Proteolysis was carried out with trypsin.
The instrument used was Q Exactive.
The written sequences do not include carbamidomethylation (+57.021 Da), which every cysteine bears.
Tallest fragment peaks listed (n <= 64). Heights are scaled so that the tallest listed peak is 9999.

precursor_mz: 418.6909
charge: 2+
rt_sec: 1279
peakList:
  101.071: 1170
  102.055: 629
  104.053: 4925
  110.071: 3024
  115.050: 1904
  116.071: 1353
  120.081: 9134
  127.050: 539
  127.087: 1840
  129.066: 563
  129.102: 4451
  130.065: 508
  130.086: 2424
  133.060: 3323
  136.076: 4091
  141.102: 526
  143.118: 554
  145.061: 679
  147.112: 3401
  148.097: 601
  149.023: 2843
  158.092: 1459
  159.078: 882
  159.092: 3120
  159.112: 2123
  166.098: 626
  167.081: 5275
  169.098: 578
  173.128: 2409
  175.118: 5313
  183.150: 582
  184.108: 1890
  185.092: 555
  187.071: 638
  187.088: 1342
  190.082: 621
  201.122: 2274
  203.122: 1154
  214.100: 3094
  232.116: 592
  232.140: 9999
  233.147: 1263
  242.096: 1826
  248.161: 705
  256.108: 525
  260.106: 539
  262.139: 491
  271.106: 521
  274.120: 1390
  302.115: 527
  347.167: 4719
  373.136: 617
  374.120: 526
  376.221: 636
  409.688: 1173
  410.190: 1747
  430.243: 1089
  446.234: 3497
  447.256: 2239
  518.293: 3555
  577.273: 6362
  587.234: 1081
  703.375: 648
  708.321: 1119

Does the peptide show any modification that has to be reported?
Modifications to report: none.

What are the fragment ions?
175.118 y1 +R | 232.140 y2 +G | 347.167 y3 +D | 446.234 y4 +V | 577.273 y5 +M | 708.321 y6 +M | 260.106 b2 +QM | 158.092 y1-NH3 | 242.096 b2-H2O | 373.136 b3-H2O | 374.120 b3-NH3 | 587.234 b5-H2O | 101.071 a1 | 409.688 prec-H2O++ | 104.053 Imm-M

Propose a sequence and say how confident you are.
QMMVDGR
Confidence: near certain, 99%

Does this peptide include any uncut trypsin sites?
It has none.

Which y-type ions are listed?
y1, y2, y3, y4, y5 and y6.

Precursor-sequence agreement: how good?
theoretical_mz=418.6913; error=-1.0 ppm.

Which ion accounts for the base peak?
At m/z 232.140: y2, corresponding to the last 2 residues (GR), charge 1+.